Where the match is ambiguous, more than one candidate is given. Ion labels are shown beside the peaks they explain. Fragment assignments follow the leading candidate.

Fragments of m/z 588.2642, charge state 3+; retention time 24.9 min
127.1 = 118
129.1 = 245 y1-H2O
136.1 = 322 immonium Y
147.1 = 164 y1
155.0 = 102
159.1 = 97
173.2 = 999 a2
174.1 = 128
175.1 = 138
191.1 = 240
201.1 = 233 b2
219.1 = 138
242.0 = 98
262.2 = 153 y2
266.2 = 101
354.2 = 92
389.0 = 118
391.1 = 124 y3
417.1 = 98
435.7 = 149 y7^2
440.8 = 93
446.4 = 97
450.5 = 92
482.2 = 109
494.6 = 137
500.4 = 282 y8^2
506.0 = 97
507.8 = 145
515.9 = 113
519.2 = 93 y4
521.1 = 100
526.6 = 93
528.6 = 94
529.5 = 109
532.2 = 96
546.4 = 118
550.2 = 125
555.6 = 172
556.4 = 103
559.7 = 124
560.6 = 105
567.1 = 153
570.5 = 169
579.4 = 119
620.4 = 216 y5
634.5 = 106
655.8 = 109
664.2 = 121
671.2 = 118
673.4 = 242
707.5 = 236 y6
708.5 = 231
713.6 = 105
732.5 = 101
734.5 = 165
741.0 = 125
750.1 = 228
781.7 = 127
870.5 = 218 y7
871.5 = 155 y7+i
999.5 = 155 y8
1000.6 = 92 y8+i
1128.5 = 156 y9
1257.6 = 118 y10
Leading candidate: SLM(ox)ASEEEYSTKEDK (near certain)
Mods: oxidation on M3 | Cleavages seen: 11 of 14 | Precursor neutral mass: 1761.771 Da | Stretches of unproven order: S1-L2, M3-S5

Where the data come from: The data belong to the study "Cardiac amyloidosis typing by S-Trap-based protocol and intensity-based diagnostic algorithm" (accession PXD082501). This sample is of Homo sapiens origin. Sample details: material: endomyocardial biopsy, amyloid-rich microdissected area; clinical group: cardiac amyloidosis; extract: S-Trap tryptic digest. Digestion protease: trypsin. The spectra come from Orbitrap Fusion, and fragmentation was by HCD. Expect fragment mass errors of up to 0.5 m/z.